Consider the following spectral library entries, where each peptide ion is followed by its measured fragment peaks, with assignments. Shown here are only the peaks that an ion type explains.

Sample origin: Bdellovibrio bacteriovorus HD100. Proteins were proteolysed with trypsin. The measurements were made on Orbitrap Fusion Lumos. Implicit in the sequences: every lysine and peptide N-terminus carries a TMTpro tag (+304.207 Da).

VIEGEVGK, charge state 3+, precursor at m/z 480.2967
187.07 7 internal-EG
226.16 1 y1(2+)
243.13 1 internal-IE
254.67 1 y2(2+)
298.10 2 internal-EGE-18
304.21 2 y3(2+)
305.21 7 whole tag
316.11 1 internal-EGE
376.29 9 a1
404.28 39 b1
451.32 20 y1
489.37 3 a2
508.34 100 y2
517.37 32 b2
607.41 14 y3
618.41 3 a3
646.41 20 b3
703.43 30 b4
793.47 2 y5
804.48 14 a5
814.46 1 b5-18
832.47 43 b5
Chance of being right: 0.99

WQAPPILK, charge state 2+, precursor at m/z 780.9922
305.21 15 whole tag
421.28 3 internal-PPIL
436.30 13 y5(2+)
451.32 21 y1
463.30 12 a1
491.29 33 b1
564.40 22 y2
591.36 6 a2
619.35 41 b2
662.39 11 a3
677.49 6 y3
690.39 61 b3
774.54 19 y4
787.44 3 b4
871.59 100 y5
942.63 14 y6
997.58 6 b6
1053.66 6 y7-17
1070.69 5 y7
1110.66 3 b7
Chance of being right: 0.99

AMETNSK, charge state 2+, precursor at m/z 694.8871
305.21 56 whole tag
348.26 38 a1
376.25 100 b1
451.32 49 y1
507.29 42 b2
538.35 64 y2
636.33 78 b3
652.39 53 y3
685.88 42 p-18(2+)
737.38 38 b4
753.44 58 y4
851.42 35 b5
882.49 53 y5
938.46 31 b6
1013.53 55 y6
Chance of being right: 0.99